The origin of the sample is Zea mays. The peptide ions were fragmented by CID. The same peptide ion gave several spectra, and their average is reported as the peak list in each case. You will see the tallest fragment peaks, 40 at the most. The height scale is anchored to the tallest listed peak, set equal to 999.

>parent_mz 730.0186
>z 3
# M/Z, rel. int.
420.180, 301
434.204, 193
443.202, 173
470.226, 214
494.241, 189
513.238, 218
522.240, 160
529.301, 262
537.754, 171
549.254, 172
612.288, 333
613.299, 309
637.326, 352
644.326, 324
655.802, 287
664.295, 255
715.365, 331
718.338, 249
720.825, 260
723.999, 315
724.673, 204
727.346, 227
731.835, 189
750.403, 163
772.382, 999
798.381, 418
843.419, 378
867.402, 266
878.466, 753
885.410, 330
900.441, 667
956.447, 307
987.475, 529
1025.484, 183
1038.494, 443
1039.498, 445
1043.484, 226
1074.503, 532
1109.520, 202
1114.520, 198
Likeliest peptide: RVPEMGGASASASSGAGADERPK [high, 99%]
Theoretical neutral mass: 2187.0338 Da
Explained peaks:
mz,ion
434.20,b9-H2O 2+
494.24,y10 2+
513.24,b11-H2O 2+
522.24,b11 2+
529.30,y4
537.75,y11 2+
549.25,b12-NH3 2+
613.30,b5
644.33,y5
664.30,b15-H2O 2+
715.37,y6
724.00,prec-H2O 3+
727.35,b7
772.38,y7
798.38,b8
843.42,y8
867.40,b9-H2O
885.41,b9
900.44,y9
956.45,b10
987.48,y10
1043.48,b11
1074.50,y11
1114.52,b12